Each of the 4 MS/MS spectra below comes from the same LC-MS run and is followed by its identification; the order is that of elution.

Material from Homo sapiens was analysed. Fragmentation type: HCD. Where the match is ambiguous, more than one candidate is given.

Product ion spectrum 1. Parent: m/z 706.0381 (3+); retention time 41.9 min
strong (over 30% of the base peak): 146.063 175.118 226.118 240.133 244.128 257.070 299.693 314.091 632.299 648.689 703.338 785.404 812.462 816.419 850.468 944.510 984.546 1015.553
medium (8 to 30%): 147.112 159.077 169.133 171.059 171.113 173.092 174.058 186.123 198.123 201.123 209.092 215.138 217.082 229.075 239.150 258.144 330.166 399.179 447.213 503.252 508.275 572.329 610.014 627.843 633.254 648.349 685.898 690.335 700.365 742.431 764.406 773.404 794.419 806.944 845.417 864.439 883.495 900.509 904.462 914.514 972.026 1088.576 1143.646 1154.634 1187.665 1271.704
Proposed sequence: (+42.01)-MDKSELVQKAKLAEQAER
Estimated confidence: high
Not ruled out: none
Identified fragments: 850.468 (y15++) | 175.118 (y1) | 816.419 (y7) | 703.338 (y6) | 1015.553 (y9) | 944.510 (y8) | 244.128 (internal-DK) | 146.063 (a1) | 632.299 (y5) | 972.026 (y17++) | 1143.646 (y10) | 742.431 (y13++) | 174.058 (b1) | 610.014 (y16+++) | 330.166 (internal-SEL) | 217.082 (internal-SE) | 914.514 (y16++) | 1271.704 (y11) | 503.252 (y4) | 685.898 (y12++) | 845.417 (b7) | 209.092 (b3++) | 508.275 (y9++) | 806.944 (y14++) | 627.843 (y11-NH3++) | 633.254 (b5) | 572.329 (y10++) | 700.365 (precursor-NH3+++)

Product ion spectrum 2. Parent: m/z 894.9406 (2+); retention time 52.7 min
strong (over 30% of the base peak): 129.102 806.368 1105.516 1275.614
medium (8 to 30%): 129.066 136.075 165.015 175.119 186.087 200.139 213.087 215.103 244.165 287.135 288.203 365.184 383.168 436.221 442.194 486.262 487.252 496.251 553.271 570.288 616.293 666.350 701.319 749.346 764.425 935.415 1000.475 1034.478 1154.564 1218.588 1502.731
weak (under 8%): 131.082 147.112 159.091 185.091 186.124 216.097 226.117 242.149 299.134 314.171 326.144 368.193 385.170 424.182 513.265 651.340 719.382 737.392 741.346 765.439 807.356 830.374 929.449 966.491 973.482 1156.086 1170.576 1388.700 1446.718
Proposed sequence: GAGTGGLGLAVEGPSEAKMS
Estimated confidence: high
Not ruled out: none
Identified fragments: 1275.614 (y13) | 806.368 (y8) | 1105.516 (y11) | 496.251 (b7-H2O) | 935.415 (y9) | 1034.478 (y10) | 365.184 (y3) | 749.346 (y7) | 383.168 (b6-H2O) | 553.271 (y11++) | 436.221 (y4) | 186.087 (b3) | 666.350 (b9-H2O) | 129.066 (b2) | 1218.588 (y12) | 1502.731 (y16) | 287.135 (b4) | 326.144 (b5-H2O) | 385.170 (internal-PSEA) | 1388.700 (y14) | 513.265 (internal-PSEAK) | 216.097 (internal-GTG) | 242.149 (internal-GLA) | 737.392 (b10-H2O)

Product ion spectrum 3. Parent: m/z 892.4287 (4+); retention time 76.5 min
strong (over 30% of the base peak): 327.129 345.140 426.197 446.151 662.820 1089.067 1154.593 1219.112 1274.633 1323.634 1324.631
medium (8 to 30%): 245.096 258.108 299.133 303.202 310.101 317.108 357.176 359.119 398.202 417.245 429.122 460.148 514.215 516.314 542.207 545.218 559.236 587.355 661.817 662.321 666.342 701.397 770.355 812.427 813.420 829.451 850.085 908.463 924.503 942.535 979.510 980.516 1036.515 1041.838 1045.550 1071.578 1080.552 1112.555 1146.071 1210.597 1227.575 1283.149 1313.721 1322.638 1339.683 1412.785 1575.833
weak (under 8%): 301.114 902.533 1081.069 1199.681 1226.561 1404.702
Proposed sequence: DQTVSDNELQEMSNQGSKYVNKEIQNAVNGVK
Estimated confidence: high
Not ruled out: none
Identified fragments: 327.129 (b3-H2O) | 345.140 (b3) | 1219.112 (y22++) | 426.197 (b4-H2O) | 1089.067 (y20++) | 446.151 (internal-SDNE) | 1274.633 (y23-NH3++) | 1154.593 (y21++) | 1283.149 (y23++) | 829.451 (y8) | 417.245 (y4) | 1071.578 (y10) | 1210.597 (y22-NH3++) | 942.535 (y9) | 1313.721 (y12) | 701.397 (y7) | 1339.683 (y24++) | 1045.550 (y19++) | 924.503 (y17++) | 317.108 (internal-SDN) | 303.202 (y3) | 359.119 (internal-DNE) | 1080.552 (y20-NH3++) | 1146.071 (y21-NH3++) | 357.176 (internal-NEL) | 1575.833 (y14) | 516.314 (y5) | 1412.785 (y13) | 258.108 (internal-QE) | 812.427 (y8-NH3) | 1041.838 (y28+++) | 587.355 (y6) | 514.215 (b5-NH3) | 1199.681 (y11)

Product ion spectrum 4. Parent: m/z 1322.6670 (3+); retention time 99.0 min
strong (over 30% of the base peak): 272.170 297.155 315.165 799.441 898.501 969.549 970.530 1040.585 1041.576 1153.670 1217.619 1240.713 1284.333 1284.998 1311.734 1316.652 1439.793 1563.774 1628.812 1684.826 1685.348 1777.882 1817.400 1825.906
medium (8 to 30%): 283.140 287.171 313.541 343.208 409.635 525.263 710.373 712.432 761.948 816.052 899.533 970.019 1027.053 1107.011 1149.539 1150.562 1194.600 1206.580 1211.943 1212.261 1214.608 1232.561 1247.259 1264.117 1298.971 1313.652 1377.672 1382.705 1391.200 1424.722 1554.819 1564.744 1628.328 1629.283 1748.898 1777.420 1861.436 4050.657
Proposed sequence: KAPGQLEC(+57.02)ETAIAALNSC(+57.02)LRDLDQASLAAVSQQLAPR
Estimated confidence: fairly high
Not ruled out: none
Identified fragments: 1439.793 (y14) | 799.441 (y7) | 1040.585 (y10) | 969.549 (y9) | 315.165 (internal-LNS) | 898.501 (y8) | 297.155 (internal-LNS-H2O) | 272.170 (y2) | 1311.734 (y13) | 1153.670 (y11) | 1264.117 (b23++) | 283.140 (internal-PGQ) | 1554.819 (y15) | 343.208 (y3) | 525.263 (internal-PGQLE) | 970.019 (y18++)